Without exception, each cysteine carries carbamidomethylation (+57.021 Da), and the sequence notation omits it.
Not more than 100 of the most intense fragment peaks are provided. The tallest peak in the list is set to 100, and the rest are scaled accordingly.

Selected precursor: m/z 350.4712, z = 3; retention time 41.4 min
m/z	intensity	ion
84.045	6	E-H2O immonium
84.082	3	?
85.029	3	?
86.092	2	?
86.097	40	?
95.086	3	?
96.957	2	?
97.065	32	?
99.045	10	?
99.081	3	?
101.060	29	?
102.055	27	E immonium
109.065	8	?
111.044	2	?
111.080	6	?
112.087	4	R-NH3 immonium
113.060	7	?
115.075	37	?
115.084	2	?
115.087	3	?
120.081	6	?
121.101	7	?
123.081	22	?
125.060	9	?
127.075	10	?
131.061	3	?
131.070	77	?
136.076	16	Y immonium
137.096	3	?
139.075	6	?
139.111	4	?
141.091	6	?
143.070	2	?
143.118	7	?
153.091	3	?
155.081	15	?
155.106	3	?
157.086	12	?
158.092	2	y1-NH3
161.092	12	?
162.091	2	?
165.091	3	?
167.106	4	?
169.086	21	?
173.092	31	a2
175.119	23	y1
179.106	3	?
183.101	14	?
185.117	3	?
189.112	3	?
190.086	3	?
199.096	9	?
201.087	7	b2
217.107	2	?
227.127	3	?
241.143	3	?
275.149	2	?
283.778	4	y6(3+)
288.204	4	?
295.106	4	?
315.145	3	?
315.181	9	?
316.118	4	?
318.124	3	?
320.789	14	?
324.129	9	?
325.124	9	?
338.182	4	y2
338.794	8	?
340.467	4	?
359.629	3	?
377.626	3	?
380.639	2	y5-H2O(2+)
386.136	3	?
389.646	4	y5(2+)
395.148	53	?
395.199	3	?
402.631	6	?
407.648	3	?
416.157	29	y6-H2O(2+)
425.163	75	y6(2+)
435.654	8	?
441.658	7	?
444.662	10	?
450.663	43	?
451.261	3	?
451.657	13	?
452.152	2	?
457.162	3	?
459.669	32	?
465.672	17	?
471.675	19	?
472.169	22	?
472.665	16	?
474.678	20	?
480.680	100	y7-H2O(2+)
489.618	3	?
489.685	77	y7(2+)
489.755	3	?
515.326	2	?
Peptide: AEAESWYR + a calcium ion in place of two protons (+37.947 Da) (site open)
Confidence in the match: moderate
Alternatives: none
Measured neutral mass: 1048.392 Da

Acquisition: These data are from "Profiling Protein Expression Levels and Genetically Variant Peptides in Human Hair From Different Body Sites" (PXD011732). The biological source of the sample is Homo sapiens. The peptides result from digestion with trypsin. MS/MS on Q Exactive, fragmentation by HCD.